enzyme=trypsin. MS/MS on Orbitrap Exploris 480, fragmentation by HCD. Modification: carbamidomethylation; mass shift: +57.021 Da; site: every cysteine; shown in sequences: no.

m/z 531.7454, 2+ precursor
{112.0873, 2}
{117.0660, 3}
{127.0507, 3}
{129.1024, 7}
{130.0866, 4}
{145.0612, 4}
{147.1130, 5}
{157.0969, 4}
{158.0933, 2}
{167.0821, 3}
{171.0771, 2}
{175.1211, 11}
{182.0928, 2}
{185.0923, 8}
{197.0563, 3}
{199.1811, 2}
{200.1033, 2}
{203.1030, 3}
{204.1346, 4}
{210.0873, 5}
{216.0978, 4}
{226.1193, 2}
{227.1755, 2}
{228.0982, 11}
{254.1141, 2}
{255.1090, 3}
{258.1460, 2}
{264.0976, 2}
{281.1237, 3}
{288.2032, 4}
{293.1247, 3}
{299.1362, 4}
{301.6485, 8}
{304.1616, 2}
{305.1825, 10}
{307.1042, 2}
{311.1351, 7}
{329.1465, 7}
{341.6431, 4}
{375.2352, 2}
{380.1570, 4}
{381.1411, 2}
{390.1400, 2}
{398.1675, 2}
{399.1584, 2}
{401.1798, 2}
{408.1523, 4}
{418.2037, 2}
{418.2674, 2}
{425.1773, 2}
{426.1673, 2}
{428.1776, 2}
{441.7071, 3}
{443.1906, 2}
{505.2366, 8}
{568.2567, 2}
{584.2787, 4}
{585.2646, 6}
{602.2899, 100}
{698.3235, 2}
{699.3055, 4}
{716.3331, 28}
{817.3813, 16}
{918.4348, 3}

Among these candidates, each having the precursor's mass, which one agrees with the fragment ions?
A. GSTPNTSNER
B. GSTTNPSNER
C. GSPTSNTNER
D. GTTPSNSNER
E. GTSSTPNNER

Selected: B, GSTTNPSNER.

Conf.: secure
Peak assignments: 175.1211: y1 +R, 304.1616: y2 +E, 418.2037: y3 +N, 505.2366: y4 +S, 602.2899: y5 +P, 301.6485: y5^2+, 716.3331: y6 +N, 817.3813: y7 +T, 918.4348: y8 +T, 145.0612: b2 +GS, 158.0933: y1-NH3, 401.1798: y3-NH3, 584.2787: y5-H2O, 585.2646: y5-NH3, 698.3235: y6-H2O, 699.3055: y6-NH3, 127.0507: b2-H2O, 228.0982: b3-H2O, 329.1465: b4-H2O, 443.1906: b5-H2O, 117.0660: a2, 157.0969: int. PS-CO, 167.0821: int. PS-H2O, 185.0923: int. PS, 203.1030: int. TT, 216.0978: int. TN, 281.1237: int. NPS-H2O, 299.1362: int. NPS, 428.1776: int. PSNE, 112.0873: Imm-R-NH3